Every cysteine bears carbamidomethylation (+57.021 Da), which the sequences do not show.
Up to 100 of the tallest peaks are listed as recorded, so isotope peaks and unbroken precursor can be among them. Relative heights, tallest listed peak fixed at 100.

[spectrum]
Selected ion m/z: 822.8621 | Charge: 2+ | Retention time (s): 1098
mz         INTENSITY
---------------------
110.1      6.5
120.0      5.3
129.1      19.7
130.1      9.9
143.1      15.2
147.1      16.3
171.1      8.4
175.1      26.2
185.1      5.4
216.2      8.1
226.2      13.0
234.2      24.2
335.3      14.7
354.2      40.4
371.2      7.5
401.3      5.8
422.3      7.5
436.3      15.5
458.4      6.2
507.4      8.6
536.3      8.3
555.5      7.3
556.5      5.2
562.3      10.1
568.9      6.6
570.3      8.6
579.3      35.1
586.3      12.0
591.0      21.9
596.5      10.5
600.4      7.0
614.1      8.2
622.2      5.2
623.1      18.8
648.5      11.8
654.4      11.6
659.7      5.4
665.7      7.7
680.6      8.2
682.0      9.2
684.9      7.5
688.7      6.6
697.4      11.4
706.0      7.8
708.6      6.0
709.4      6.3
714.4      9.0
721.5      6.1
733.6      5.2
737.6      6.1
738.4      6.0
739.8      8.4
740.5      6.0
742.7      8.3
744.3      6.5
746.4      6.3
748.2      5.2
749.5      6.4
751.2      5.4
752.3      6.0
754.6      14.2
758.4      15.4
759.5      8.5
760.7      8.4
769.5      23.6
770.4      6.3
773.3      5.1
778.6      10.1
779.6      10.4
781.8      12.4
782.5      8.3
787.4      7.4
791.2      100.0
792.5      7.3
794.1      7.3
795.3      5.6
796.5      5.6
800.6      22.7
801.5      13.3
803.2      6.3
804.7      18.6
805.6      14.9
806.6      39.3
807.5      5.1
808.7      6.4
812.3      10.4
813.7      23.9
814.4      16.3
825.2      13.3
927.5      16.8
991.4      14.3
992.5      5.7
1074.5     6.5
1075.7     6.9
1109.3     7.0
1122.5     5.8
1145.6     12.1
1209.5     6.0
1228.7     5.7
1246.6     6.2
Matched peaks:
234.2 → y2
769.5 → y7
129.1 → y1-H2O
623.1 → y11++
147.1 → y1
436.3 → y4
143.1 → a2
335.3 → y3
991.4 → b9
586.3 → a6
654.4 → y6
507.4 → y5
171.1 → b2
680.6 → y12++
216.2 → y2-H2O
787.4 → y14++
744.3 → b7-NH3
770.4 → y7 isotope
458.4 → b5
752.3 → y7-NH3
1209.5 → b11
401.3 → b4
992.5 → b9 isotope
120.0 → imm(F)
Candidate: AVDDGRM(ox)DDFATTSK [0.99]
Mods: oxidation on M7 | Monoisotopic mass: 1643.7097 Da | Precursor error: -0.0 ppm | Matched intensity: 24% | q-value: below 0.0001 | Observed mass: 1643.710 Da

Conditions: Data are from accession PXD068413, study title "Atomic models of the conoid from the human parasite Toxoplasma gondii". The sample originates from Toxoplasma gondii. Enzyme: trypsin. Analysis was carried out on Orbitrap Eclipse. Fragment m/z values are accurate only to about 0.5.